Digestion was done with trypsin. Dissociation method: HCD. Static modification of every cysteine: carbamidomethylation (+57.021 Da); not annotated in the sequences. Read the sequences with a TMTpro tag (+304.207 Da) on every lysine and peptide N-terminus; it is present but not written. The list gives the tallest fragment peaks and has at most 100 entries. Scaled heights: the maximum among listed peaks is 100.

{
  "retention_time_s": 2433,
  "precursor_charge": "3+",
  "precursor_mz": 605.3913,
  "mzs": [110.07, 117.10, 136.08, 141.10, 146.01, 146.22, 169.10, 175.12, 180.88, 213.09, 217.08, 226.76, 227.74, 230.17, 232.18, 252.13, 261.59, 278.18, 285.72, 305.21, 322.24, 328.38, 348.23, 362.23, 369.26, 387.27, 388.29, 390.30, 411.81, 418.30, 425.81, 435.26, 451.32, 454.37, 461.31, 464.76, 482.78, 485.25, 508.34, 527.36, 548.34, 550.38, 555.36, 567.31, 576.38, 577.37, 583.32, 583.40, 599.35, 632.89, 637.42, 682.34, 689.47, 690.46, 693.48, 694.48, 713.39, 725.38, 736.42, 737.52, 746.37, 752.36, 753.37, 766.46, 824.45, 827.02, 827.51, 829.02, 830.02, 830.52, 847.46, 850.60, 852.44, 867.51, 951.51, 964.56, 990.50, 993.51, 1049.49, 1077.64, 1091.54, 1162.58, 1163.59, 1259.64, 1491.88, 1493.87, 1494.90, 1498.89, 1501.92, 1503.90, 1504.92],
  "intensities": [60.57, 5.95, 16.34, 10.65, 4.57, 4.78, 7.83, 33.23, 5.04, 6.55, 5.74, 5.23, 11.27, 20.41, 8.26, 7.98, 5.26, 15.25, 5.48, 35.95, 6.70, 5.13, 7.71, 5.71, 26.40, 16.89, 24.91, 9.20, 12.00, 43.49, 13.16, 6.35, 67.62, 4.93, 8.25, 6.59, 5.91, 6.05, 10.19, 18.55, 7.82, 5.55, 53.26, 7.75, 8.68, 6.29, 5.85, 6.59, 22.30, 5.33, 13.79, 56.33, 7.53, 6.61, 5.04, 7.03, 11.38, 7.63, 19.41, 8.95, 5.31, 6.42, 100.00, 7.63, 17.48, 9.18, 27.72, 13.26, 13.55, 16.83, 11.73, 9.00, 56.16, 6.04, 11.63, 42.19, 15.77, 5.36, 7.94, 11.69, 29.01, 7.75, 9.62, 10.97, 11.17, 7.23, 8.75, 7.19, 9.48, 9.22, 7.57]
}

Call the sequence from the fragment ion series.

The precursor is at m/z 605.3913, its charge is 3+, and its neutral mass is 1813.152 Da.

y-ion ladder, read starting at the C-terminus, from H2O plus a proton (19.018):
y1 451.32: +432.30 = K(+304.21)
y2 550.38: +99.06 = V
y3 637.42: +87.04 = S
y4 766.46: +129.04 = E
y5 867.51: +101.05 = T
y6 964.56: +97.05 = P
y7 1077.64: +113.08 = L/I
Interval from the last y ion to the full peptide (MH+): 736.52 = K(+304.21) with the terminal +304.21

b-ion ladder, read starting at the N-terminus, from a single proton (1.007):
b1 737.52: +736.51 = K(+304.21) with the terminal +304.21
b2 850.60: +113.08 = L/I

Peptide match KIPTESVK; calc. mass 1813.149 Da. Caveat: nothing in these steps tells L from I.

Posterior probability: 99%
Fragment assignments:
- 451.32: y1+
- 964.56: y6+
- 305.21: intact tag
- 369.26: b1++
- 637.42: y3+
- 425.81: b2++
- 1077.64: y7+
- 850.60: b2+
- 737.52: b1+
- 766.46: y4+
- 867.51: y5+
- 482.78: y6++
- 550.38: y2+
- 632.89: b6++